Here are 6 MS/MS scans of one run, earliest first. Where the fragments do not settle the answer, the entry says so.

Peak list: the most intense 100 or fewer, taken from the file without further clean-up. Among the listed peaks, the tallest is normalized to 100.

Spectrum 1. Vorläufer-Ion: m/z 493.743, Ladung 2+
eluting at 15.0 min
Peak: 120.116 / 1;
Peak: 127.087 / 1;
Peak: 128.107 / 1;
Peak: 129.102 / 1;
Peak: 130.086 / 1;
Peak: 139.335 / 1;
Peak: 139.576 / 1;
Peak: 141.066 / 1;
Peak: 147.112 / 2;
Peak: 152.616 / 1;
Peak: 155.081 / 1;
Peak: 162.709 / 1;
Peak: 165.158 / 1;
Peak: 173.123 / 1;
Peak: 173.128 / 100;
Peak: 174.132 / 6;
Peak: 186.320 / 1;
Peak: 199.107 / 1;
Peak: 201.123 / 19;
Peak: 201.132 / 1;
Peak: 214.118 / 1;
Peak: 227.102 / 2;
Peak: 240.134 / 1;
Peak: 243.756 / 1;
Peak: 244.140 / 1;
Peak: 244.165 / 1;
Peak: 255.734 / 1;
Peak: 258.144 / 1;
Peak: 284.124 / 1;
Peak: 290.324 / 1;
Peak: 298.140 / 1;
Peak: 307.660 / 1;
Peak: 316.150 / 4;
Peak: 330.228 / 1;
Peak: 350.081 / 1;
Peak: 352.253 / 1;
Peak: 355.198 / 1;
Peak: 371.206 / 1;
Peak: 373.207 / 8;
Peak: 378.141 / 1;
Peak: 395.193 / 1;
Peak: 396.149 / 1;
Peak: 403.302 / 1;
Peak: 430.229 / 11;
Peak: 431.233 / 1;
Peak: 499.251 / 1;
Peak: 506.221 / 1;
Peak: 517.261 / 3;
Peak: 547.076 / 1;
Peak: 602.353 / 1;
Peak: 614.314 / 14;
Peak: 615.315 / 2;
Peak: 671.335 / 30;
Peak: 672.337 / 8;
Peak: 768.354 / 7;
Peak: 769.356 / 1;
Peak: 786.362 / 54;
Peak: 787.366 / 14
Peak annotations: 147.112 = y1; 373.207 = y3; 430.229 = y4; 517.261 = y5; 614.314 = y6; 307.660 = y6++; 671.335 = y7; 786.362 = y8; 201.123 = b2; 316.150 = b3; 129.102 = y1-H2O; 130.086 = y1-NH3; 258.144 = y2-H2O; 355.198 = y3-H2O; 499.251 = y5-H2O; 768.354 = y8-H2O; 298.140 = b3-H2O; 173.128 = a2; 127.087 = int GP-CO; 155.081 = int GP; 199.107 = int PE-CO; 227.102 = int PE; 284.124 = int GPE; 174.132 = a2 iso1; 431.233 = y4 iso1; 615.315 = y6 iso1; 672.337 = y7 iso1; 769.356 = y8-H2O iso1; 787.366 = y8 iso1
Peptide: SLDGPSGPEK (high)

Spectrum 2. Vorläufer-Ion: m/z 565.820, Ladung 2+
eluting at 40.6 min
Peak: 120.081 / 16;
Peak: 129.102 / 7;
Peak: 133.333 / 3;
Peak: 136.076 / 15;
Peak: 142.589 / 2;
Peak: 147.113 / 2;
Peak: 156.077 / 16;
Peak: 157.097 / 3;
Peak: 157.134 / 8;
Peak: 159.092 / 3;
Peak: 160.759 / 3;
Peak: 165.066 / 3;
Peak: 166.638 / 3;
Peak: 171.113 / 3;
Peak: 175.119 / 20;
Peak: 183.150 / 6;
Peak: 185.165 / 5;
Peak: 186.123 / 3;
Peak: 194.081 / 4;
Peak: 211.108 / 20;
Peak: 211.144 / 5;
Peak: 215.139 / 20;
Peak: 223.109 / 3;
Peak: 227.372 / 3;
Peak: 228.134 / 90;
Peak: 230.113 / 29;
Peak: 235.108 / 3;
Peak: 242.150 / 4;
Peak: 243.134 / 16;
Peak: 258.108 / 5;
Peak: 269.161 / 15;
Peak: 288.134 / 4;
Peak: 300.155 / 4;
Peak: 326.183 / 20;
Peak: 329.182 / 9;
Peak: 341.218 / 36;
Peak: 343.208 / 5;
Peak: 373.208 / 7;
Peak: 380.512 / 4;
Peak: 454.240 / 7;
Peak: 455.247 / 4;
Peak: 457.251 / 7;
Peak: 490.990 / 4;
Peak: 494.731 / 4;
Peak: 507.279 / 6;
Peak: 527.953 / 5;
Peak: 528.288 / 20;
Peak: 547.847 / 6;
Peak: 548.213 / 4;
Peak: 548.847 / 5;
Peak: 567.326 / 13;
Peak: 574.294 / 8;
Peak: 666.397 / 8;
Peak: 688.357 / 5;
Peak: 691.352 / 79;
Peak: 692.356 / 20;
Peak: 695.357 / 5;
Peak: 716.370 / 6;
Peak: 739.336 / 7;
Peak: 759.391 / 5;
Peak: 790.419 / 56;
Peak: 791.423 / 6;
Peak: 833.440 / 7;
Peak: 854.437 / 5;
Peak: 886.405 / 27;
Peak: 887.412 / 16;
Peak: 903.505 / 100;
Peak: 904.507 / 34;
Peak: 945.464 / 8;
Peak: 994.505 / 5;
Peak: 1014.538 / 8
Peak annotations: 175.119 = y1; 343.208 = y3; 457.251 = y4; 528.288 = y5; 691.352 = y6; 790.419 = y7; 903.505 = y8; 228.134 = b2; 341.218 = b3; 326.183 = y3-NH3; 1014.538 = y9-NH3; 211.108 = b2-NH3; 235.108 = int YA; 242.150 = int QL; 136.076 = Imm-Y; 692.356 = y6 iso1; 791.423 = y7 iso1; 904.507 = y8 iso1
Peptide: VQLVYANPAR (high)

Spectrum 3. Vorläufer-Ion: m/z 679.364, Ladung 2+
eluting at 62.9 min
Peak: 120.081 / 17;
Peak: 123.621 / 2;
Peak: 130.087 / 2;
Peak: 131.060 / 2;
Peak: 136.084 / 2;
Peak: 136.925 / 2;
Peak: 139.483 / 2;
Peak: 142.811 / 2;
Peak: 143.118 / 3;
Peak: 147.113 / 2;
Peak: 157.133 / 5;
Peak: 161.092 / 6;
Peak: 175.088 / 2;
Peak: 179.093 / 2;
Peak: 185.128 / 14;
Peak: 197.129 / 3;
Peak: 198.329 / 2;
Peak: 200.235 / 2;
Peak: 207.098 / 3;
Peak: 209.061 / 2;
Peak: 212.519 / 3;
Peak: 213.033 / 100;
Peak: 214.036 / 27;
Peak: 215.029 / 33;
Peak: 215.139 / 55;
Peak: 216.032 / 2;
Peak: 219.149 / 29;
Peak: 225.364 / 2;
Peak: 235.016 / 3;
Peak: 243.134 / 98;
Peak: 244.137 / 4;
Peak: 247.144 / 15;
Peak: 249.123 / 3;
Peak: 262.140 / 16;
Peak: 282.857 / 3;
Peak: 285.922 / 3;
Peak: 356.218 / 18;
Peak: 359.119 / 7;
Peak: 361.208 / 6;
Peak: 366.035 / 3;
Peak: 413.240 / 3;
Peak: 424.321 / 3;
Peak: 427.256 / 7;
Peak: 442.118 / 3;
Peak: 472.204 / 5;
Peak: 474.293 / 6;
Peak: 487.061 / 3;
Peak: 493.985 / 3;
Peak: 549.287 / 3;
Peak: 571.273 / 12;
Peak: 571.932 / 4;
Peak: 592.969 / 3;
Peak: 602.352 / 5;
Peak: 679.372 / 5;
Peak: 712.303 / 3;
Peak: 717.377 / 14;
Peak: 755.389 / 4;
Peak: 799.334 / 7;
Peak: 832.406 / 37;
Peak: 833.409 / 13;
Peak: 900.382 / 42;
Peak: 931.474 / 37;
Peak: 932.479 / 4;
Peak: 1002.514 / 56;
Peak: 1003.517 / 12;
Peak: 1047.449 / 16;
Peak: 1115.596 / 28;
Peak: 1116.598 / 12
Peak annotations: 147.113 = y1; 262.140 = y2; 361.208 = y3; 474.293 = y4; 602.352 = y5; 717.377 = y6; 832.406 = y7; 931.474 = y8; 1002.514 = y9; 1115.596 = y10; 243.134 = b2; 356.218 = b3; 427.256 = b4; 130.087 = y1-NH3; 215.139 = a2; 157.133 = int IA-CO; 185.128 = int IA; 359.119 = int DDQ; 413.240 = int EIAV; 472.204 = int DDQL; 244.137 = b2 iso1; 833.409 = y7 iso1; 932.479 = y8 iso1; 1003.517 = y9 iso1; 1116.598 = y10 iso1
Peptide: LEIAVDDQLVDK (high)

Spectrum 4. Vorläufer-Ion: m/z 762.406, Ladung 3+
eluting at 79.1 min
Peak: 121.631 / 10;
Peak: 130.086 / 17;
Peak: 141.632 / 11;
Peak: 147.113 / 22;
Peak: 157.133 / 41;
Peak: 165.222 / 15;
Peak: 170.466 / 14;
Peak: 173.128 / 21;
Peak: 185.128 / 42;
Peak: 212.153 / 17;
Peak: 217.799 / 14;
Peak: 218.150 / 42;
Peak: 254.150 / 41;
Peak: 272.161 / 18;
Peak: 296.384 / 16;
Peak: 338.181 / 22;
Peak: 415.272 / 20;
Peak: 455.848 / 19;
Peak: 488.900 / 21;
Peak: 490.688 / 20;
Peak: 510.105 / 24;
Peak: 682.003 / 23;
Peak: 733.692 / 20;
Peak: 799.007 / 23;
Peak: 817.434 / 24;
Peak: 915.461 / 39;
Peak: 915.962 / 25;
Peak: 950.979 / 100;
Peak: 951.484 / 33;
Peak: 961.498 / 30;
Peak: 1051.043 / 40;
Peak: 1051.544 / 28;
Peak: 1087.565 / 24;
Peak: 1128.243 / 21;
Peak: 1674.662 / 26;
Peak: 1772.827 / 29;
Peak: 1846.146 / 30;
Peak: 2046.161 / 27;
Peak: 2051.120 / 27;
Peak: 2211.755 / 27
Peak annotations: 147.113 = y1; 218.150 = y2; 817.434 = y8; 915.461 = y16++; 950.979 = y17++; 1051.043 = y19++; 185.128 = b2; 272.161 = b3; 130.086 = y1-NH3; 254.150 = b3-H2O; 157.133 = a2; 915.962 = y16++ iso1; 951.484 = y17++ iso1; 1051.544 = y19++ iso1
Peptide: IASLAEEEQDRIIQTALADAK (fairly high)

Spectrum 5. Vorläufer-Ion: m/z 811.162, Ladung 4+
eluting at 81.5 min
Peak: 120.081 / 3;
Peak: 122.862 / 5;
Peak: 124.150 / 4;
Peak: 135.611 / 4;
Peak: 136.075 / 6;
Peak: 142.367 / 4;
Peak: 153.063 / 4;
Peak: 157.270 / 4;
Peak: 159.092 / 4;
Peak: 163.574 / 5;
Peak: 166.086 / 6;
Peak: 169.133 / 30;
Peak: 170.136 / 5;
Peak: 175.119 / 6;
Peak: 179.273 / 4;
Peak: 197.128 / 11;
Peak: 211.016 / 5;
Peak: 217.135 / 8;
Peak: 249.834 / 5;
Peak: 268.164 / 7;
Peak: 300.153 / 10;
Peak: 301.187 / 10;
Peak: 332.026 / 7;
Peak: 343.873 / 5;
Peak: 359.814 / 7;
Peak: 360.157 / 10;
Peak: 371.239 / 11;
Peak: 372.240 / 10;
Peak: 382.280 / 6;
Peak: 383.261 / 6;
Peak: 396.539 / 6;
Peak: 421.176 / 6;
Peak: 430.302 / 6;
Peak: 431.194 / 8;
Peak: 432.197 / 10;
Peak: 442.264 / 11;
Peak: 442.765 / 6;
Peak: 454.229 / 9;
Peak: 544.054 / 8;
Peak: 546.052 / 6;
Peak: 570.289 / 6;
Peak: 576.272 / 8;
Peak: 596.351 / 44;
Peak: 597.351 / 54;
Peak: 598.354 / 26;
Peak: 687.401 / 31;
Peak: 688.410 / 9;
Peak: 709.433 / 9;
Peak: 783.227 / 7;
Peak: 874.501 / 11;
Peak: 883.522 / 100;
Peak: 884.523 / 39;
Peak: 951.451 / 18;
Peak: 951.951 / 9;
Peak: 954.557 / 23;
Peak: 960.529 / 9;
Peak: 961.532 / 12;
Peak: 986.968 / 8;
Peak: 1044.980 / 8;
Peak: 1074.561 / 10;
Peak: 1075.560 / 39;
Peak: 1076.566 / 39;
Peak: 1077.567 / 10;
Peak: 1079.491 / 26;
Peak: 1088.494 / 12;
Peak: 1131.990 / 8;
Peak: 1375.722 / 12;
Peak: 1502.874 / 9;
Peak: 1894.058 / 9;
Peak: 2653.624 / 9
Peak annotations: 430.302 = y4; 687.401 = y7; 883.522 = y9; 442.264 = y9++; 954.557 = y10; 951.451 = b17++; 986.968 = b18++; 268.164 = int APV; 300.153 = int ADL; 454.229 = int PVAAD; 120.081 = Imm-F; 442.765 = y9++ iso1; 688.410 = y7 iso1; 884.523 = y9 iso1; 951.951 = b17++ iso1
Peptide: VMVM[+15.9949]SHLGRPEEGVFSEADSLAPVAADLAVK (very low); else VM[+15.9949]VMSHLGRPEEGVFSEADSLAPVAADLAVK (very low)
Positional isomers that this scan does not fully resolve.

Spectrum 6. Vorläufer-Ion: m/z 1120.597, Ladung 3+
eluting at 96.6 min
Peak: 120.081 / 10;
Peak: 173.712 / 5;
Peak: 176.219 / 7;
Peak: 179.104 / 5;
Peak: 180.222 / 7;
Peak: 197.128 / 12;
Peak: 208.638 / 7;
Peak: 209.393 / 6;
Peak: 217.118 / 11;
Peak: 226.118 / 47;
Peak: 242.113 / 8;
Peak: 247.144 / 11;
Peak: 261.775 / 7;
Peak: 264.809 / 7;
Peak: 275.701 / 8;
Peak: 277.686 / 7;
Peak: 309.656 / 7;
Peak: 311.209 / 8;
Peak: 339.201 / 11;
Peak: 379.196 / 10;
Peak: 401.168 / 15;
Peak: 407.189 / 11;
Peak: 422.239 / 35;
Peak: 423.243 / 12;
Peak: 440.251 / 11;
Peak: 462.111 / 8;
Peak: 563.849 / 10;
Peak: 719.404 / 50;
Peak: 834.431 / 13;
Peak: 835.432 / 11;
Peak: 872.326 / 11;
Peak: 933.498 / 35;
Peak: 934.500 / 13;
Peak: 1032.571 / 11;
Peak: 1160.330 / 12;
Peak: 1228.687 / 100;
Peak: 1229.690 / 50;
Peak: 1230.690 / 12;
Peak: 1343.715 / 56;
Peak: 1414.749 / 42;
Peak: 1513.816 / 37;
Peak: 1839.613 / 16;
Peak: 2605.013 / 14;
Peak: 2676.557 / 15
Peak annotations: 719.404 = y7; 834.431 = y8; 933.498 = y9; 1032.571 = y10; 1228.687 = y12; 1343.715 = y13; 1414.749 = y14; 1513.816 = y15; 407.189 = b4; 226.118 = b3-H2O; 379.196 = a4; 197.128 = int PV; 242.113 = int PGS; 339.201 = int PQL; 440.251 = int PQLT; 120.081 = Imm-F; 835.432 = y8 iso1; 934.500 = y9 iso1; 1229.690 = y12 iso1; 1230.690 = y12 iso2
Peptide: ATAYPGSLSVAEFPQLTLVADPVVVDGSIVTSR (fairly high)

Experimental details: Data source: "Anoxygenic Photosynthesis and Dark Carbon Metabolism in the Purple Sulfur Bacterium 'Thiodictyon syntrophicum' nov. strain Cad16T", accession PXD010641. Source species: Candidatus Thiodictyon syntrophicum str. Cad16. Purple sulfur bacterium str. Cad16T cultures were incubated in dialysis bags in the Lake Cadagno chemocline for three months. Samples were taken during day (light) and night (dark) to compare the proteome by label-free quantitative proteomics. The enzyme used for digestion was trypsin. Mass spectrometer: Q Exactive. Fragmentation method: HCD.